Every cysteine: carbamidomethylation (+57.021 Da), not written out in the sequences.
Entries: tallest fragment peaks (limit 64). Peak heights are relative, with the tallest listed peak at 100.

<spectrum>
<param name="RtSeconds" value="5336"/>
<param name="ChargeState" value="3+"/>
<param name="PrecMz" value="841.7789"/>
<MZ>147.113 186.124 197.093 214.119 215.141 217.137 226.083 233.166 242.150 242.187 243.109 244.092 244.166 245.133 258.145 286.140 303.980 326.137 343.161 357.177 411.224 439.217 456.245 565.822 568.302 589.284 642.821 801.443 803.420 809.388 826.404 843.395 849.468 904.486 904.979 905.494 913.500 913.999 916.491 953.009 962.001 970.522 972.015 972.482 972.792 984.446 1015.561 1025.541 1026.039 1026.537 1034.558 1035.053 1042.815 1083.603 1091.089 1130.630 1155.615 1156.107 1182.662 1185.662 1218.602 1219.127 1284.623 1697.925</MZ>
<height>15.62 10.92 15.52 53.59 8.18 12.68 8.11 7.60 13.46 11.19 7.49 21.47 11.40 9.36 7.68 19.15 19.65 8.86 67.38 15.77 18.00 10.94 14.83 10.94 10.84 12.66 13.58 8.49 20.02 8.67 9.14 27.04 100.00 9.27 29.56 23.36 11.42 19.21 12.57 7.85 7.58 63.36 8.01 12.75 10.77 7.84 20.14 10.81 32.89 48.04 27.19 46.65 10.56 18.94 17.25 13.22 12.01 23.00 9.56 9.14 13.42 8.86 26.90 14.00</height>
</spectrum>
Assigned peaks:
147.11 → y1+
186.12 → a2+
197.09 → b2-NH3+
214.12 → b2+
217.14 → ML-CO internal
226.08 → NE-H2O internal
242.15 → LQ internal
242.19 → y2-H2O+
243.11 → QN internal
244.09 → NE internal
245.13 → ML internal
326.14 → b3-NH3+
343.16 → b3+
357.18 → NEL internal
439.22 → b4-NH3+
456.25 → b4+
565.82 → y9++
826.40 → b7+
849.47 → y14++
904.49 → y15-H2O++
904.98 → y15-NH3++
913.50 → y15++
914.00 → y15++ iso1
962.00 → y16-NH3++
970.52 → y16++
1025.54 → y17-H2O++
1026.04 → y17-NH3++
1026.54 → y17-NH3++ iso1
1091.09 → y18++
1130.63 → y9+
1155.62 → y19++
1156.11 → y19++ iso1
1697.93 → y14+
Matches: {"VNELQNQPLELDVMLRNEQLK": "90%"}
Modifications: none; Precursor error: -0.6 ppm; Intensity explained: 61%; Bonds covered: 8 of 20; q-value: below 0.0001; Source protein: Nesprin-2 (SYNE2, F1MF78); Protein positions: 2442-2462; Organism: Bos taurus; Precursor neutral mass: 2522.315 Da; Stretches of unproven order: V1-N2, P8-D12, V13-L20

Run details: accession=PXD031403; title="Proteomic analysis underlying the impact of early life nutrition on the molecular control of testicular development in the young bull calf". Derived from Bos taurus. Sample conditions: material: testes parenchyma. Digestion was done with trypsin. Recorded with HCD fragmentation (instrument: Q Exactive).